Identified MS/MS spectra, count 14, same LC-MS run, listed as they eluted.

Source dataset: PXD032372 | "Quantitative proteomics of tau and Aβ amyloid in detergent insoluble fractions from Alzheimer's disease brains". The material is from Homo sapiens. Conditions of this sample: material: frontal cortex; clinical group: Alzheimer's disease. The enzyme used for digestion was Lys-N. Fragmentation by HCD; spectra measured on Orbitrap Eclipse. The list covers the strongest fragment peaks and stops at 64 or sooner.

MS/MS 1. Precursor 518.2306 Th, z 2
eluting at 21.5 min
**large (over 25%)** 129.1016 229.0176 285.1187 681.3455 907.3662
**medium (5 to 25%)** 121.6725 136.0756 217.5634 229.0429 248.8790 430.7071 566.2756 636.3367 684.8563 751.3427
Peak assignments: 285.1187: y(2) +HE | 907.3662: y(7) | 751.3427: b(6) | 136.0756: imm Y
Best match: KGIC[+57.0215]EYHE
Probability correct: 0.90
Close rivals: none found
PTMs: carbamidomethylation on C4
Theoretical neutral mass: 1034.4491 Da
Matched intensity: 28%
Protein: Protein SGT1 homolog (SUGT1, Q9Y2Z0)
Organism: Homo sapiens
Observed mass: 1034.447 Da

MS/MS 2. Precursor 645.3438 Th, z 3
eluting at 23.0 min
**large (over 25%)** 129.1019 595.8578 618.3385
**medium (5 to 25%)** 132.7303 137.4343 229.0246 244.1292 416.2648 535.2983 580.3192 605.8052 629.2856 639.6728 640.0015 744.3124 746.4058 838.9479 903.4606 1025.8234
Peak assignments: 595.8578: y(11)(2+) | 746.4058: y(14)(2+) +GED | 838.9479: y(16)(2+) +NA | 903.4606: y(17)(2+) +E | 629.2856: b(6) | 744.3124: b(7) +D | 639.6728: precursor-NH3(3+) | 640.0015: precursor-NH3(3+) isotope
Best match: KENAGEDPGLARQAPKPR
Probability correct: 0.90
Close rivals: none found
PTMs: none
Theoretical neutral mass: 1933.0130 Da
Matched intensity: 58%
Protein: Dermcidin (DCD, P81605)
Organism: Homo sapiens
Observed mass: 1933.010 Da

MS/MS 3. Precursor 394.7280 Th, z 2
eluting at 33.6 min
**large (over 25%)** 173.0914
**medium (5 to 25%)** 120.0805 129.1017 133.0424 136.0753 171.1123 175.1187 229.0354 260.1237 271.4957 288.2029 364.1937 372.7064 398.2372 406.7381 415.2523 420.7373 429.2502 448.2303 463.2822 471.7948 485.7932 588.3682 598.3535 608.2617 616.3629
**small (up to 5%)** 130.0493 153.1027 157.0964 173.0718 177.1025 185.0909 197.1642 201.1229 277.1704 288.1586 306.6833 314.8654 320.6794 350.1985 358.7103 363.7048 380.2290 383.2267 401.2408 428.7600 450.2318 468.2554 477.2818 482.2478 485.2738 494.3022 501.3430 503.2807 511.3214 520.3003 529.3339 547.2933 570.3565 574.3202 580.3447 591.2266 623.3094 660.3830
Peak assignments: 173.0914: y(2) +PG | 260.1237: y(3) +S | 529.3339: b(5) | 616.3629: b(6) +S | 398.2372: b(4)-H2O | 511.3214: b(5)-H2O | 598.3535: b(6)-H2O | 501.3430: a(5) | 588.3682: a(6) | 401.2408: int. SLSL
Best match: KSLSLSPG
Probability correct: 0.90
Close rivals: none found
PTMs: none
Theoretical neutral mass: 787.4440 Da
Matched intensity: 38%
Protein: Immunoglobulin gamma-1 heavy chain (P0DOX5)
Organism: Homo sapiens
Observed mass: 787.441 Da

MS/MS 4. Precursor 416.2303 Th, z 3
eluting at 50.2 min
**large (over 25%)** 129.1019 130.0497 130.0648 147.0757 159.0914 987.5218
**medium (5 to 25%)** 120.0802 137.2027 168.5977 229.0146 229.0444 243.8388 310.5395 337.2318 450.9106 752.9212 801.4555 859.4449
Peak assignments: 147.0757: y(1) +Q | 129.1019: b(2)(2+) +KK | 987.5218: b(9) | 130.0497: y(1)-NH3 | 159.0914: imm W
Best match: KKSADTLWGIQ
Probability correct: 0.90
Close rivals: none found
PTMs: none
Theoretical neutral mass: 1245.6717 Da
Matched intensity: 62%
Protein: L-lactate dehydrogenase A chain (LDHA, P00338)
Organism: Homo sapiens
Observed mass: 1245.669 Da

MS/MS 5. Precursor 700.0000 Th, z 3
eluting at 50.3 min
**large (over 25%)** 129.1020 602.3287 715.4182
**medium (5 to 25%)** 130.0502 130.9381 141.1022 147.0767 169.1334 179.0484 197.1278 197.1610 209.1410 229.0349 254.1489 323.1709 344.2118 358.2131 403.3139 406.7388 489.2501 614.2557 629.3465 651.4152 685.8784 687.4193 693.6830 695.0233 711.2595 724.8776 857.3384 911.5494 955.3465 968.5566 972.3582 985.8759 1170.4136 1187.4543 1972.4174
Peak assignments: 614.2557: y(5) | 857.3384: y(8) +DGA | 972.3582: y(9) +D | 1187.4543: y(12) +GSA | 489.2501: b(4) | 602.3287: b(5) +L | 715.4182: b(6) +L | 358.2131: b(6)(2+) | 406.7388: b(7)(2+) +P | 911.5494: b(8) +V | 968.5566: b(9) +G | 130.0502: y(1)-H2O | 955.3465: y(9)-NH3 | 651.4152: b(6)-CH4SO | 687.4193: a(6) | 169.1334: int. PV-CO | 197.1278: int. PV | 254.1489: int. PVG
Best match: KNVM[+15.9949]LLPVGSADDGAHSQNE
Probability correct: 0.90
Close rivals: none found
PTMs: oxidation on M4
Theoretical neutral mass: 2096.9797 Da
Matched intensity: 62%
Protein: Cytosolic non-specific dipeptidase (CNDP2, Q96KP4)
Organism: Homo sapiens
Observed mass: 2096.978 Da

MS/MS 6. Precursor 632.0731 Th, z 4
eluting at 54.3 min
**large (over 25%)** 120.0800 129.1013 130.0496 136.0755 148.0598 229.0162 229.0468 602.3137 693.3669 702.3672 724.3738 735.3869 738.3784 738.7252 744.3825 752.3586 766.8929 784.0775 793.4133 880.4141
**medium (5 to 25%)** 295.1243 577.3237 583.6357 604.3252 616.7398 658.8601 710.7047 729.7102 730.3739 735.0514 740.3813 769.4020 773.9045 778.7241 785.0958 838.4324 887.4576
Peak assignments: 148.0598: y(1) +E | 295.1243: y(2) +F | 752.3586: y(6) | 880.4141: y(7) +Q | 577.3237: b(10)(2+) | 658.8601: b(11)(2+) +Y | 702.3672: b(12)(2+) +S | 766.8929: b(13)(2+) +E | 887.4576: b(15)(2+) +LQ | 710.7047: b(18)(3+) +ARE | 744.3825: b(19)(3+) +T | 793.4133: b(20)(3+) +F | 130.0496: y(1)-H2O | 693.3669: b(12)-H2O(2+) | 120.0800: imm F | 136.0755: imm Y
Best match: KAARARQEELYSELQARETFE
Probability correct: 0.90
Close rivals: none found
PTMs: none
Theoretical neutral mass: 2524.2670 Da
Matched intensity: 50%
Protein: Plectin (PLEC, Q15149)
Organism: Homo sapiens
Observed mass: 2524.263 Da

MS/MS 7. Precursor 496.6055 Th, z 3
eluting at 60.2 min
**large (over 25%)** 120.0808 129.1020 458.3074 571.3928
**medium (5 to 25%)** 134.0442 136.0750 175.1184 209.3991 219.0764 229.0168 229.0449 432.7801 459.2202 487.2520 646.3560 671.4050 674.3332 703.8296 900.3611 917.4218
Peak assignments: 175.1184: y(1) +R | 458.3074: y(4) +AVL | 571.3928: y(5) +I | 674.3332: b(6) | 917.4218: b(8) +NE | 459.2202: b(8)(2+)
Best match: KESSIENEIAVLR
Probability correct: 0.90
Close rivals: none found
PTMs: none
Theoretical neutral mass: 1486.7991 Da
Matched intensity: 40%
Protein: Calcium/calmodulin-dependent protein kinase type 1D (CAMK1D, Q8IU85)
Organism: Homo sapiens
Observed mass: 1486.795 Da

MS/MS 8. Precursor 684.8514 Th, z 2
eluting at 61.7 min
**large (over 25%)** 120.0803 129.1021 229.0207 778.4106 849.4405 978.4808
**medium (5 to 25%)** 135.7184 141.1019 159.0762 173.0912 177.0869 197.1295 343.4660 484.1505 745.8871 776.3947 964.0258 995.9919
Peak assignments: 177.0869: y(2) +AS | 778.4106: b(8) | 849.4405: b(9) +A | 978.4808: b(10) +E | 159.0762: y(2)-H2O
Best match: KTGSYGALAEITAS
Probability correct: 0.90
Close rivals: none found
PTMs: none
Theoretical neutral mass: 1367.6933 Da
Matched intensity: 31%
Protein: Protein phosphatase 1 regulatory subunit 12A (PPP1R12A, O14974)
Organism: Homo sapiens
Observed mass: 1367.688 Da

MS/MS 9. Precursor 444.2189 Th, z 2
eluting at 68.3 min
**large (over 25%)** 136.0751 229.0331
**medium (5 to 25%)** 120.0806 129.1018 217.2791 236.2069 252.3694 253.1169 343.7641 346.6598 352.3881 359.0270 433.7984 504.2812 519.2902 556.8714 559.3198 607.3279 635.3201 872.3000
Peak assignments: 253.1169: y(2) +YA | 504.2812: b(4) | 635.3201: b(5) +M | 607.3279: a(5) | 120.0806: imm F | 136.0751: imm Y
Best match: KFDLMYA
Probability correct: 0.85
Close rivals: anything else 0.15
PTMs: none
Theoretical neutral mass: 886.4259 Da
Matched intensity: 55%
Observed mass: 886.423 Da

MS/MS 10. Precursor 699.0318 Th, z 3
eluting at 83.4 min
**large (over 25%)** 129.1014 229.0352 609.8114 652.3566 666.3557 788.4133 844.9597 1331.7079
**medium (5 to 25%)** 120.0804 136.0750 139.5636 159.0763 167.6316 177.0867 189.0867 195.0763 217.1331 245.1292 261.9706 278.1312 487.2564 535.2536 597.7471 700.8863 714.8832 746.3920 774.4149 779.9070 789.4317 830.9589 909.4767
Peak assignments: 177.0867: y(2) +SA | 278.1312: y(3) +T | 609.8114: b(11)(2+) | 1331.7079: b(12) +I | 666.3557: b(12)(2+) | 714.8832: b(13)(2+) +P | 788.4133: b(14)(2+) +F | 844.9597: b(15)(2+) +I | 909.4767: b(16)(2+) +E | 159.0763: y(2)-H2O | 120.0804: b(2)-H2O(2+) | 779.9070: b(14)-NH3(2+) | 189.0867: int. TS | 217.1331: int. PF-CO | 245.1292: int. PF | 487.2564: int. PFIE | 136.0750: imm Y
Best match: KQAQDLARSYGIPFIETSA
Probability correct: 0.90
Close rivals: none found
PTMs: none
Theoretical neutral mass: 2094.0746 Da
Matched intensity: 68%
Protein: GTPase KRas (KRAS, P01116)
Organism: Homo sapiens
Observed mass: 2094.074 Da

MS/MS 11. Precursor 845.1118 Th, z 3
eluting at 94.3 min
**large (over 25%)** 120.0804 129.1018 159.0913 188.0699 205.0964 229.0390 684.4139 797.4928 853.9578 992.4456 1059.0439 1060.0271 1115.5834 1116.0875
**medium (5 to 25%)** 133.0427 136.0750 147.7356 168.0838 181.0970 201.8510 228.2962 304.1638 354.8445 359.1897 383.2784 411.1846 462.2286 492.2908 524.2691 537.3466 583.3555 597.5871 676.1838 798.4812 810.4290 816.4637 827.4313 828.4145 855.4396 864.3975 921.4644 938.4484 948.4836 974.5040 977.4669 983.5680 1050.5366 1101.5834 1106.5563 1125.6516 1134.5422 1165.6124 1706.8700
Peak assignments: 205.0964: y(1) +W | 304.1638: y(2) +V | 827.4313: y(7) | 583.3555: b(6) | 684.4139: b(7) +T | 797.4928: b(8) +I | 983.5680: b(9) +W | 492.2908: b(9)(2+) | 1125.6516: b(11) +AA | 810.4290: b(17)(2+) | 1706.8700: b(18) +S | 853.9578: b(18)(2+) | 1059.0439: b(22)(2+) | 1115.5834: b(23)(2+) +L | 1134.5422: y(10)-H2O | 120.0804: b(3)-H2O(2+) | 1050.5366: b(22)-NH3(2+) | 411.1846: int. PPTD | 524.2691: int. PPTDL | 159.0913: imm W | 1116.0875: b(23)(2+) isotope
Best match: KAGQVVTIWAAGAGATHSPPTDLVW
Probability correct: 0.90
Close rivals: none found
PTMs: none
Theoretical neutral mass: 2532.3125 Da
Matched intensity: 54%
Protein: Prelamin-A/C (LMNA, P02545)
Organism: Homo sapiens
Observed mass: 2532.314 Da

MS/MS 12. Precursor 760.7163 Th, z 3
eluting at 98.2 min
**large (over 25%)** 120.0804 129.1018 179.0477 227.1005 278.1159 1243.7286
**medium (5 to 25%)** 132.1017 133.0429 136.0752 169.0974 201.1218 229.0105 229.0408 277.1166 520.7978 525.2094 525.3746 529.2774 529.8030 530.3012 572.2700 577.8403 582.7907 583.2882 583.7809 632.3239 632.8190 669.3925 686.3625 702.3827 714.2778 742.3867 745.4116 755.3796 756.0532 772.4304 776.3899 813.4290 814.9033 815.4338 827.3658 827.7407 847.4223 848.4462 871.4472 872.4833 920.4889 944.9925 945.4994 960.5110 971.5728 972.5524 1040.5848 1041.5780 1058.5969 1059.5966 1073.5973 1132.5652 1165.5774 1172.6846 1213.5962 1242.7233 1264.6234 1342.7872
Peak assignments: 525.3746: b(5) | 772.4304: b(7) +SC[+57.0215] | 686.3625: b(12)(2+) | 814.9033: b(14)(2+) +PC[+57.0215] | 871.4472: b(15)(2+) +I | 944.9925: b(16)(2+) +F | 227.1005: y(2)-H2O | 169.0974: b(2)-NH3 | 120.0804: imm F | 133.0429: imm C(cam) | 945.4994: b(16)(2+) isotope
Best match: KGLLLSC[+57.0215]IEDKNPC[+57.0215]IFFEP
Probability correct: 0.90
Close rivals: none found
PTMs: carbamidomethylation on C7 and carbamidomethylation on C14
Theoretical neutral mass: 2279.1330 Da
Matched intensity: 22%
Protein: 2-oxoisovalerate dehydrogenase subunit beta, mitochondrial (BCKDHB, P21953)
Organism: Homo sapiens
Observed mass: 2279.127 Da

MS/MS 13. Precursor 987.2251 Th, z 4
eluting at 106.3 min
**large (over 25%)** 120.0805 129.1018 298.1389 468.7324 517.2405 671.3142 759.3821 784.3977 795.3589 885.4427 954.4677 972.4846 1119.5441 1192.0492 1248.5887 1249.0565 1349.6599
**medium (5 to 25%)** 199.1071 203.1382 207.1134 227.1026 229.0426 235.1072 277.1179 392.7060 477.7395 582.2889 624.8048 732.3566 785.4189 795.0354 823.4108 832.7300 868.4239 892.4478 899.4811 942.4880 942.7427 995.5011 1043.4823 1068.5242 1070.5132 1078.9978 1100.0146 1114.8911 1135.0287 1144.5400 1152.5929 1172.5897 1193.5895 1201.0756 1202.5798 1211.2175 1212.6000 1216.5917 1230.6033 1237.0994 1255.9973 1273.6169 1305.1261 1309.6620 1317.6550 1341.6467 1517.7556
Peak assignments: 203.1382: y(2) +LA | 1172.5897: y(9) | 1309.6620: y(10) +H | 1144.5400: y(19)(2+) | 1201.0756: y(20)(2+) +L | 1349.6599: y(23)(2+) +PEA | 517.2405: b(4) | 671.3142: b(6) +PG | 784.3977: b(7) +L | 392.7060: b(7)(2+) | 885.4427: b(8) +T | 972.4846: b(9) +S | 1119.5441: b(10) +F | 1248.5887: b(11) +E | 624.8048: b(11)(2+) | 1317.6550: y(23)-CH4SO(2+) | 868.4239: b(8)-NH3 | 954.4677: b(9)-H2O | 477.7395: b(9)-H2O(2+) | 199.1071: int. EP-CO | 207.1134: int. SF-CO | 227.1026: int. EP | 235.1072: int. SF | 277.1179: int. FE | 298.1389: int. PEA | 582.2889: int. PEALGN | 120.0805: imm F
Best match: KIC[+57.0215]DPGLTSFEPEALGNLVEGM[+15.9949]DFHRFYFENLLA
Probability correct: 0.90
Close rivals: none found
PTMs: carbamidomethylation on C3 and oxidation on M22
Theoretical neutral mass: 3944.8753 Da
Matched intensity: 54%
Protein: Calcium/calmodulin-dependent protein kinase type II subunit beta (CAMK2B, Q13554)
Organism: Homo sapiens
Observed mass: 3944.871 Da

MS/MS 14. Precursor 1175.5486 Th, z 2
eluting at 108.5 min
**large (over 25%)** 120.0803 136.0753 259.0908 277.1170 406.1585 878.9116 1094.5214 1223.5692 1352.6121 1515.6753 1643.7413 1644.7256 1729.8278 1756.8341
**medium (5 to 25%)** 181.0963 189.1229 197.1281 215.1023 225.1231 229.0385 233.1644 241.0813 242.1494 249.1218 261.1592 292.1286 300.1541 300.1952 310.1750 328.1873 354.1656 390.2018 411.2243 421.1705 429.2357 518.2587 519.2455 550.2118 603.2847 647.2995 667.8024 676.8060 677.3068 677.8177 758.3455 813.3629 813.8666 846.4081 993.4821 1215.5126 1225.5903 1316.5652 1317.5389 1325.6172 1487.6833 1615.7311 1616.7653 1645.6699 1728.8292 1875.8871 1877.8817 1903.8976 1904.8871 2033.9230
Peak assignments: 189.1229: y(2) +LG | 215.1023: b(2) +[+42.0106]-AT | 328.1873: b(3) +I | 429.2357: b(4) +T | 846.4081: b(7) +C[+57.0215]TR | 993.4821: b(8) +F | 1094.5214: b(9) +T | 1223.5692: b(10) +E | 1352.6121: b(11) +E | 676.8060: b(11)(2+) | 1515.6753: b(12) +Y | 758.3455: b(12)(2+) | 1643.7413: b(13) +Q | 1756.8341: b(14) +L | 878.9116: b(14)(2+) | 1903.8976: b(15) +F | 300.1541: y(3)-H2O | 1487.6833: y(12)-NH3 | 310.1750: b(3)-H2O | 411.2243: b(4)-H2O | 603.2847: b(10)-H2O(2+) | 667.8024: b(11)-H2O(2+) | 813.3629: b(13)-H2O(2+) | 813.8666: b(13)-NH3(2+) | 300.1952: a(3) | 1615.7311: a(13) | 1728.8292: a(14) | 1875.8871: a(15) | 233.1644: int. LF-CO | 241.0813: int. EE-H2O | 242.1494: int. QL | 249.1218: int. FT | 259.0908: int. EE | 261.1592: int. LF | 277.1170: int. FE | 292.1286: int. YQ | 390.2018: int. LFE | 406.1585: int. FEE | 421.1705: int. EYQ | 518.2587: int. QLFE | 519.2455: int. LFEE | 550.2118: int. EEYQ | 120.0803: imm F | 136.0753: imm Y | 677.3068: b(11)(2+) isotope | 1729.8278: a(14) isotope | 1904.8871: b(15) isotope
Best match: [+42.0106]-ATITC[+57.0215]TRFTEEYQLFEELG
Probability correct: 0.99
Close rivals: none found
PTMs: acetylation on the N-terminus and carbamidomethylation on C5
Theoretical neutral mass: 2349.0835 Da
Matched intensity: 81%
Protein: Calcium/calmodulin-dependent protein kinase type II subunit alpha (CAMK2A, Q9UQM7)
Organism: Homo sapiens
Observed mass: 2349.083 Da